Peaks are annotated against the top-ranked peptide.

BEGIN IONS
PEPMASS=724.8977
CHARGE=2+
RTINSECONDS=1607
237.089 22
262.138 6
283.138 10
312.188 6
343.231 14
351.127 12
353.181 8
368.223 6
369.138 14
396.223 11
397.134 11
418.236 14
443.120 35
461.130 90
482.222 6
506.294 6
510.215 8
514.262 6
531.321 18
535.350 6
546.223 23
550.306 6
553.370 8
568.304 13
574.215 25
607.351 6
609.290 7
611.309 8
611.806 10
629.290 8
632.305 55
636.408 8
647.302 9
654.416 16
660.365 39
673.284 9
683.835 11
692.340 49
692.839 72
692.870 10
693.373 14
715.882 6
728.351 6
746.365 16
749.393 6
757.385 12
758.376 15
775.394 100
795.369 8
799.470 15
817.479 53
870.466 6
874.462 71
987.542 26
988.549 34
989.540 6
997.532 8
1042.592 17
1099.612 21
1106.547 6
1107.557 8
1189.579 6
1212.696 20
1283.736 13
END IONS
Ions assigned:
y2 +AM[+15.9949]: 237.089
y6: 632.305
y7 +Y: 795.369
y10 +PIT: 1106.547
b3 +KLT: 343.231
b5 +PI: 553.370
b6 +T: 654.416
b7 +Y: 817.479
b9 +PQ: 1042.592
b10 +G: 1099.612
b10++: 550.306
b11 +L: 1212.696
b12 +A: 1283.736
y6-CH4SO: 568.304
y11-H2O: 1189.579
b6-H2O: 636.408
b7-H2O: 799.470
precursor-H2O++: 715.882
internal PQG: 283.138
internal LTP: 312.188
internal PQGL: 396.223
Proposed sequence: KLTPITYPQGLAM[+15.9949] (almost certain, 99%)
Mods: oxidation on M13; Chemical formula: C66H109N15O19S; Calculated mass: 1447.7745 Da; Bond coverage: 8 of 12; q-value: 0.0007; Protein match: Ras-related C3 botulinum toxin substrate 1 (Rac1, P63001); Position in protein: 133-145; Species: Mus musculus; Neutral mass: 1447.781 Da; Specificity: one end was not made by the enzyme

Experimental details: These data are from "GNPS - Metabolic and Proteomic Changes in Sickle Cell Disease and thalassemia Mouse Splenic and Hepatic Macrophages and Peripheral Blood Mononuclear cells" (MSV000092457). The sample comes from Mus musculus. The digesting enzyme was trypsin. Mass spectrometer: timsTOF Pro 2.